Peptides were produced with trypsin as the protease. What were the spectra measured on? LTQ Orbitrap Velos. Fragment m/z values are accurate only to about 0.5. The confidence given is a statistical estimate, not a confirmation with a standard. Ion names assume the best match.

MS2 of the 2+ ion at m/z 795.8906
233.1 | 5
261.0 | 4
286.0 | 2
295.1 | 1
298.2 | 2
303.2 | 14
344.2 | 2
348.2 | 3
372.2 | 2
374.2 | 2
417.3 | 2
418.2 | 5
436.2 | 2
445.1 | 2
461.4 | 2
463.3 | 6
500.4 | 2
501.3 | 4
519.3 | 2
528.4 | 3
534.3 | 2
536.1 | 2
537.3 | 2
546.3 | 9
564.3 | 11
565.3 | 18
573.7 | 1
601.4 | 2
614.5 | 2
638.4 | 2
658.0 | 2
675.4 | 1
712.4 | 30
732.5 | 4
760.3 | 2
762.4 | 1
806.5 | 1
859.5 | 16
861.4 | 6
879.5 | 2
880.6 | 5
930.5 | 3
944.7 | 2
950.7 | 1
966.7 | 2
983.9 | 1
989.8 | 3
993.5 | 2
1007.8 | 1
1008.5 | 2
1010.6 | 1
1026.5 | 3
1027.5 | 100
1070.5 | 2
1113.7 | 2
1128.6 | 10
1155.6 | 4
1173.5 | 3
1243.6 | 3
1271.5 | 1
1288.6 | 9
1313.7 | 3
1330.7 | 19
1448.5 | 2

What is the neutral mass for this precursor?
The calculation (m/z − 1.00728) × 2 returns 1589.767 Da.

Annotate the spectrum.
303.2 y2 +QR
418.2 y3 +D
565.3 y4 +F
712.4 y5 +F
859.5 y6 +F
930.5 y7 +A
1027.5 y8 +P
1128.6 y9 +T
1243.6 y10 +D
1330.7 y11 +S
348.2 b3 +FLS
463.3 b4 +D
564.3 b5 +T
732.5 b7 +PA
879.5 b8 +F
1026.5 b9 +F
1173.5 b10 +F
1288.6 b11 +D
1313.7 y11-NH3
445.1 b4-H2O
546.3 b5-H2O
861.4 b8-H2O
1008.5 b9-H2O
1155.6 b10-H2O
233.1 a2

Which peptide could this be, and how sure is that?
FLSDTPAFFFDQR, almost certain, 99%

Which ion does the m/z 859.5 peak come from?
The peak at m/z 859.5 is the ion y6, which here means the last 6 residues (FFFDQR), charge 1+.

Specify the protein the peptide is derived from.
Proteasome regulatory non-ATPase subunit, putative (CGC20_26000, A0A3S7X246), residues 375 to 387 (not unique: other genes encoding it, 1).

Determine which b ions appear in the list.
b3, b4, b5, b7, b8, b9, b10 and b11.